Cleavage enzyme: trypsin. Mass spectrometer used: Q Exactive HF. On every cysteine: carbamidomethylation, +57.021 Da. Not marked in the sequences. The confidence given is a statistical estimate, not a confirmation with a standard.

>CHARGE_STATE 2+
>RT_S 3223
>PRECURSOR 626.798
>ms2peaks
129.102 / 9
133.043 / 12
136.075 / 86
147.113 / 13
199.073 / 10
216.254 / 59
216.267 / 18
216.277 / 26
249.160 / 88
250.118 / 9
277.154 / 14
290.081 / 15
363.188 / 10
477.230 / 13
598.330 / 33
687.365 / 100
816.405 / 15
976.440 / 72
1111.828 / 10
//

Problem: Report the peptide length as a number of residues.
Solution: Peptide length = 10 residues.

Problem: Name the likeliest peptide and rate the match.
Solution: LYCEPLNSEK
Assignment confidence: firm, 99%

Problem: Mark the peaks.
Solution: 129.10 is y1-H2O, 133.04 is imm. C(cam), 136.08 is imm. Y, 147.11 is y1, 249.16 is a2, 277.15 is b2, 290.08 is internal CE, 363.19 is y3, 477.23 is y4, 687.37 is y6, 816.41 is y7, 976.44 is y8

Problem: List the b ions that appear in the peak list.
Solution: b2.